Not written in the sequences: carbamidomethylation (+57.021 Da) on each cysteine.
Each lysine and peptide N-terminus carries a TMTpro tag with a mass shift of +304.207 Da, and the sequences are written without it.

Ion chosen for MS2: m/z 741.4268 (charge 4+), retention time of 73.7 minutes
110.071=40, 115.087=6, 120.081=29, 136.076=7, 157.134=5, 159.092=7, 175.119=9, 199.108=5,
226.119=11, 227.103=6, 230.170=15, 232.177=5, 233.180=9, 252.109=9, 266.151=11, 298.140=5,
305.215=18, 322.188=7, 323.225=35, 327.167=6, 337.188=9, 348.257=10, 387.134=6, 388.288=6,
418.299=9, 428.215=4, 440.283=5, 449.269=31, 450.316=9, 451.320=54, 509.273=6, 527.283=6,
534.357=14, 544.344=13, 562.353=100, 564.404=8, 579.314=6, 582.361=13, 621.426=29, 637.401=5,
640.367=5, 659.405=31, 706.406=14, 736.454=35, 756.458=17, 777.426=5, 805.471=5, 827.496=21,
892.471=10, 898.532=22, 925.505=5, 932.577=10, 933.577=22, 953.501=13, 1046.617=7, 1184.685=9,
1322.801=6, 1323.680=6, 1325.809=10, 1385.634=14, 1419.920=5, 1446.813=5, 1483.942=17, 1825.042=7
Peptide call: GSLPPAALEPQTTVIHNPVDGIK
Estimated confidence: confident
Molecular formula: C121[13C]14H222N30[15N]4O39
Monoisotopic mass: 2961.6785 Da
Precursor mass error: -0.1 ppm
Species: Rattus norvegicus
Measured neutral mass: 2961.678 Da
Order not shown by the fragments: G1-S2, L8-H16, P18-V19
Fragment assignments: y_1 +K (451.32); y_2 +I (564.40); y_3 +G (621.43); y_4 +D (736.45); y_6 +PV (932.58); y_7 +N (1046.62); b_2 +GS (449.27); b_3 +L (562.35); b_4 +P (659.41); b_5 +P (756.46); b_6 +A (827.50); b_7 +A (898.53); y_9-NH3++ (640.37); b_3-H2O (544.34); a_3 (534.36); EP-CO internal (199.11); PQ internal (226.12); EP internal (227.10); HN internal (252.11); PPA internal (266.15); PQT internal (327.17); PPAA internal (337.19); PQTT internal (428.22); PQTTV internal (527.28); PPAALE internal (579.31); imm H (110.07); cleaved tag (305.22)

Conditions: Taxon: Rattus norvegicus. Experimental condition: material: hippocampus; time: aged (70 weeks old at start); tmt mix: ethanol gavage and water gavage rats; fraction: 3. The protease here was trypsin. Note that the instrument was Q Exactive HF.